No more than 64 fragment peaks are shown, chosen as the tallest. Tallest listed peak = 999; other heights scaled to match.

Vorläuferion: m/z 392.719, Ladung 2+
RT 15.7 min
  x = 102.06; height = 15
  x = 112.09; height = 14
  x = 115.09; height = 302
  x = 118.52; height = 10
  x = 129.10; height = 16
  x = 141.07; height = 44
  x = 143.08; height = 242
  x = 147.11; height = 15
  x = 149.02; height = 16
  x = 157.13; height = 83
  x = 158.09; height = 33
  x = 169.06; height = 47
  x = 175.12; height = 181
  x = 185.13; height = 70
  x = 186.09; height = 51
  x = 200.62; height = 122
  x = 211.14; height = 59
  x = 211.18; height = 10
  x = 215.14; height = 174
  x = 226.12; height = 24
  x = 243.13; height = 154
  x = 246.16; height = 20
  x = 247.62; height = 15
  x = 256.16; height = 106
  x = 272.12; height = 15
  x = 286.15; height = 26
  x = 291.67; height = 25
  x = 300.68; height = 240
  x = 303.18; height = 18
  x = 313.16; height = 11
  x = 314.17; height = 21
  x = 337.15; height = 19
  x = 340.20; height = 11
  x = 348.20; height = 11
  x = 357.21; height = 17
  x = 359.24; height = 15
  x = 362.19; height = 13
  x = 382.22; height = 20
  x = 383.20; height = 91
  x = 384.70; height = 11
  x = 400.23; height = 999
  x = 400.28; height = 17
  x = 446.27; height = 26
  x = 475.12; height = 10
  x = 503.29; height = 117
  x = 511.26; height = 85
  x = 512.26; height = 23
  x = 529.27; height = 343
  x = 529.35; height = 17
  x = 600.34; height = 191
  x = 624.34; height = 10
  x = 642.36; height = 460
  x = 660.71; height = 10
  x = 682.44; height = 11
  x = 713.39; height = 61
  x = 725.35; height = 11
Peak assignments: y_1 (175.12); y_2 (303.18); y_3 (400.23); y_4 (529.27); y_5 (642.36); y_6 (713.39); b_2 (143.08); b_3 (256.16); y_1-NH3 (158.09); y_2-NH3 (286.15); y_3-H2O (382.22); y_3-NH3 (383.20); y_4-H2O (511.26); y_5-H2O (624.34); a_2 (115.09); internal AL-CO (157.13); internal AL (185.13); internal LE-CO (215.14); internal PQ (226.12); internal LE (243.13); internal ALE (314.17); imm(E) (102.06); imm(R-NH3) (112.09)
Peptide candidates:
1. AALEPQR: almost certain
Theoretical neutral mass: 783.4239 Da
Matched intensity: 74%
Bond coverage: 6 of 6
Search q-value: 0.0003
Protein: magnesium chelatase (AXG93_2210s1010, A0A176VWT1)
Location: 351-357

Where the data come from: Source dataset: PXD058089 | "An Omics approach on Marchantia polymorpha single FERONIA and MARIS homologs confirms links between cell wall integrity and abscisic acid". The sample is from Marchantia polymorpha. Experimental condition: run type: fraction series; material: thallus with rhizoids; pooled conditions: Tak-1, Tak-2, Mpfer-1, Mpmri-1; extract: strong cation exchange fractionation; fraction: SCX fraction 5. The digesting enzyme was trypsin. Mass spectrometer: Q Exactive Plus. Fragmentation method: HCD.